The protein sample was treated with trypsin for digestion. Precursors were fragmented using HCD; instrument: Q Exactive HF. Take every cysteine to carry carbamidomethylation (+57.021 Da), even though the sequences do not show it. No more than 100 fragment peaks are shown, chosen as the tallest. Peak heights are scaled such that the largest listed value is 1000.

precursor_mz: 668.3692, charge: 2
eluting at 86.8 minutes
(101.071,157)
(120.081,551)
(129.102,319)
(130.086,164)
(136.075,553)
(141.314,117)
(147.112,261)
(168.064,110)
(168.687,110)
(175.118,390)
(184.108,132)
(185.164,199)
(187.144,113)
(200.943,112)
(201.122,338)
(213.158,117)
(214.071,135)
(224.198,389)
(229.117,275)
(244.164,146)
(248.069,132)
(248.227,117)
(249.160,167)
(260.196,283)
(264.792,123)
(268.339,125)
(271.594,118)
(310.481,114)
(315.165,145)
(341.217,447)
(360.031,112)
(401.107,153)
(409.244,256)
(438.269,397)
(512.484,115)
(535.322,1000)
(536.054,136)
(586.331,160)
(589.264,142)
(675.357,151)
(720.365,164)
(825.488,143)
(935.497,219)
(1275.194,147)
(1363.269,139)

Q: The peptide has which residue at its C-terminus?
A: That is lysine (K).

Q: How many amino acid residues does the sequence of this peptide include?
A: Peptide length = 12 residues.

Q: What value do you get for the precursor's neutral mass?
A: 1334.724 Da, obtained as 2 × (m/z − 1.00728).

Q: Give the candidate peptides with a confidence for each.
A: LDSCLVIPPPPK (0.99)

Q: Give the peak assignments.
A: {"147.11": "y1", "244.16": "y2", "341.22": "y3", "438.27": "y4", "535.32": "y5", "229.12": "b2", "589.26": "b5", "129.10": "y1-18", "130.09": "y1-17", "201.12": "a2"}

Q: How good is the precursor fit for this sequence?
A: theoretical_mz=668.3707; error=-2.2 ppm.

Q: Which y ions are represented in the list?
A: y1, y2, y3, y4 and y5.

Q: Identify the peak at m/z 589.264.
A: It is b5 at m/z 589.264: the first 5 residues (LDSCL), charge 1+.